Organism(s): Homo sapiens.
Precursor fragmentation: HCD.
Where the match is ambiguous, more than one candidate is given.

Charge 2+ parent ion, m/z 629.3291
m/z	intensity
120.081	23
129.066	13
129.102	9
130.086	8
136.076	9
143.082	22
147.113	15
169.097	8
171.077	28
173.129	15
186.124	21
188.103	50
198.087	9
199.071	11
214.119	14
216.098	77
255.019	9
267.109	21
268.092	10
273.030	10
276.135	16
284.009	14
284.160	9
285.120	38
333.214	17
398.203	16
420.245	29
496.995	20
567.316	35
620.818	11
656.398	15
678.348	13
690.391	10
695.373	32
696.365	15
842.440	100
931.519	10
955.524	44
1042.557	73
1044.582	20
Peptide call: NTSLFQFSSVK, 99%
Modified residues: none
Molecular formula: C57H88N14O18
Backbone bonds with an ion: 8 of 10
Protein's organism: Homo sapiens
Explained peaks:
120.081	23	immonium F
129.066	13	?
129.102	9	y1-H2O
130.086	8	y1-NH3
136.076	9	?
143.082	22	?
147.113	15	y1
169.097	8	?
171.077	28	?
173.129	15	?
186.124	21	?
188.103	50	a2
198.087	9	b2-H2O
199.071	11	b2-NH3
214.119	14	?
216.098	77	b2
255.019	9	?
267.109	21	?
268.092	10	?
273.030	10	?
276.135	16	int(FQ)
284.009	14	?
284.160	9	y5++
285.120	38	b3-H2O
333.214	17	y3
398.203	16	b4-H2O
420.245	29	y4
496.995	20	?
567.316	35	y5
620.818	11	p-NH3++
656.398	15	?
678.348	13	y6-NH3
690.391	10	?
695.373	32	y6
696.365	15	?
842.440	100	y7
931.519	10	?
955.524	44	y8
1042.557	73	y9
1044.582	20	?